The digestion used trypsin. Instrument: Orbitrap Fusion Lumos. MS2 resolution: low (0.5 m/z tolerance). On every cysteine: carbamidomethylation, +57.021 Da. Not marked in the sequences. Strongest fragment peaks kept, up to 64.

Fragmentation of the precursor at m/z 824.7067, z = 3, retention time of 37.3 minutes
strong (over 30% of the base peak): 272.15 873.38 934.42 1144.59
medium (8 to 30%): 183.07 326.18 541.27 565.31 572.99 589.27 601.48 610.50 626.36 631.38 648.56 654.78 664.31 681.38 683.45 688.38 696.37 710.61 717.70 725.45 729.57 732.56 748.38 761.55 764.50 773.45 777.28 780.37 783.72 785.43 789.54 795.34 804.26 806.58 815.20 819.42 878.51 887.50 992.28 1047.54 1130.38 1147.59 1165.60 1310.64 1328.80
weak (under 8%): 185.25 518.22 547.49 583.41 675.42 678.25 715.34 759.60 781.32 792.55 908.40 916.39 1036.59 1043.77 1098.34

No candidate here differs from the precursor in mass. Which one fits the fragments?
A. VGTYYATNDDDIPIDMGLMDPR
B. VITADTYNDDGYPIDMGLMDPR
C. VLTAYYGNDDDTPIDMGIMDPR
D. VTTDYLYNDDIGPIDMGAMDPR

The answer is B, VITADTYNDDGYPIDMGLMDPR. Matched fragment ions of the b and y series: 10 for A, 16 for B, 11 for C and 4 for D.

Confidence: 0.99
Annotated peaks: a2 (185.25); y2 (272.15); y4 (518.22); y10(2+) (572.99); b6 (601.48); y5 (631.38); y11(2+) (654.78); y6 (688.38); b7 (764.50); y7 (819.42); b8 (878.51); y8-H2O (916.39); y8 (934.42); b19(2+) (1043.77); y9 (1047.54); y20(2+) (1130.38); y10 (1144.59); b11 (1165.60); b12-H2O (1310.64)